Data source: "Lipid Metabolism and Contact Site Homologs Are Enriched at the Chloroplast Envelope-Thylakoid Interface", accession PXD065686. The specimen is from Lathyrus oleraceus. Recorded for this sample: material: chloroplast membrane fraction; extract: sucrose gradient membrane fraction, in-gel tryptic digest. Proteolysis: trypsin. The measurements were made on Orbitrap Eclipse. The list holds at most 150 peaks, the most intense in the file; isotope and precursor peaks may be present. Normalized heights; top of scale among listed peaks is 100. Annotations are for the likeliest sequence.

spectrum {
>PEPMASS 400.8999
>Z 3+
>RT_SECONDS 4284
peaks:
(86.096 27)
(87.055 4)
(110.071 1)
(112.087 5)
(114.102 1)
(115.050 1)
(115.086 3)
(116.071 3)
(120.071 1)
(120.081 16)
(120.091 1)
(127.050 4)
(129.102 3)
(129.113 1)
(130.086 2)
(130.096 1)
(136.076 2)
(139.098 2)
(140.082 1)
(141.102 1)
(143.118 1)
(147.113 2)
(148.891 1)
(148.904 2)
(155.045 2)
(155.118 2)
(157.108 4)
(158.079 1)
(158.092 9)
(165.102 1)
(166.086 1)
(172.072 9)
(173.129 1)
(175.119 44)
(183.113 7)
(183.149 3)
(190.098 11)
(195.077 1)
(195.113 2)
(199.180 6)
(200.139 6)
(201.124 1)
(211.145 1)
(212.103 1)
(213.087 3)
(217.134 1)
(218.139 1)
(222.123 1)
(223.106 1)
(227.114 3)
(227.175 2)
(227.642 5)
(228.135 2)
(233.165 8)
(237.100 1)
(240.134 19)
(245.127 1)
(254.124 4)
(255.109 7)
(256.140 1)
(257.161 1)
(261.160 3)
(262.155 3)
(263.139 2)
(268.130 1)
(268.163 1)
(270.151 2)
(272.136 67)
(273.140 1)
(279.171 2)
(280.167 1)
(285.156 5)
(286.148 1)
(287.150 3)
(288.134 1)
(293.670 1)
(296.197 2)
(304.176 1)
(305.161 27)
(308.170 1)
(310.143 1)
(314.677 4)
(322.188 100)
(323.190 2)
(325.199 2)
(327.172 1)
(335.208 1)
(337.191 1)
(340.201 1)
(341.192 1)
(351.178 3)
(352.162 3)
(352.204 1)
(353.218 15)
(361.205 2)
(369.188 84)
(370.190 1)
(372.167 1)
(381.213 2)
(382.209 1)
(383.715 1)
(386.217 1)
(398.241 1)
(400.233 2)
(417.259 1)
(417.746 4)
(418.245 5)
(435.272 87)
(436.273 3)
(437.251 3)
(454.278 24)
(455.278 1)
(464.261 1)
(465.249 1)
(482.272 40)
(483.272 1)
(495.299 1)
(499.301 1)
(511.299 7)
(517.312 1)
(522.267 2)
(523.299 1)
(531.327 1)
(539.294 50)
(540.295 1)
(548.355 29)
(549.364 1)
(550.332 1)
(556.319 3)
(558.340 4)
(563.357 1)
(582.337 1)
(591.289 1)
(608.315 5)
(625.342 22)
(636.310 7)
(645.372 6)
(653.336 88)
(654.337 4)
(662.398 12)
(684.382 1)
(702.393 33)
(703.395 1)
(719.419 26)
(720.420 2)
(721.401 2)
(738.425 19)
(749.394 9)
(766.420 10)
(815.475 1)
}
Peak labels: 175.119 is y1 +R | 322.188 is y2 +F | 435.272 is y3 +I | 218.139 is y3++ | 548.355 is y4 +L | 662.398 is y5 +N | 719.419 is y6 +G | 272.136 is b2 +RD | 369.188 is b3 +P | 482.272 is b4 +L | 539.294 is b5 +G | 270.151 is b5++ | 653.336 is b6 +N | 327.172 is b6++ | 766.420 is b7 +L | 383.715 is b7++ | 157.108 is y1-H2O | 158.092 is y1-NH3 | 304.176 is y2-H2O | 305.161 is y2-NH3 | 417.259 is y3-H2O | 418.245 is y3-NH3 | 531.327 is y4-NH3 | 645.372 is y5-NH3 | 702.393 is y6-NH3 | 815.475 is y7-NH3 | 254.124 is b2-H2O | 255.109 is b2-NH3 | 351.178 is b3-H2O | 352.162 is b3-NH3 | 464.261 is b4-H2O | 465.249 is b4-NH3 | 522.267 is b5-NH3 | 636.310 is b6-NH3 | 749.394 is b7-NH3 | 129.113 is a1 | 341.192 is a3 | 454.278 is a4 | 511.299 is a5 | 625.342 is a6 | 738.425 is a7 | 172.072 is internal GN | 183.149 is internal PL-CO | 199.180 is internal LI-CO | 200.139 is internal NL-CO | 211.145 is internal PL | 213.087 is internal DP | 227.175 is internal LI | 228.135 is internal NL | 233.165 is internal IF-CO | 261.160 is internal IF | 285.156 is internal LGN | 382.209 is internal PLGN | 398.241 is internal LGNL | 86.096 is imm(L/I) | 87.055 is imm(N) | 112.087 is imm(R-NH3) | 120.081 is imm(F) | 273.140 is b2 M+1 | 323.190 is y2 M+1 | 370.190 is b3 M+1 | 436.273 is y3 M+1 | 455.278 is a4 M+1 | 483.272 is b4 M+1 | 540.295 is b5 M+1 | 549.364 is y4 M+1 | 654.337 is b6 M+1 | 703.395 is y6-NH3 M+1 | 720.420 is y6 M+1
Suggested sequence: RDPLGNLIFR [confident, 99%]
Modifications: none
Molecular formula: C54H89N17O14
Calculated monoisotopic mass: 1199.6775 Da
Mass error: +0.3 ppm
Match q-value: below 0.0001
Observed mass: 1199.678 Da
Residues the ladder does not order: R1-D2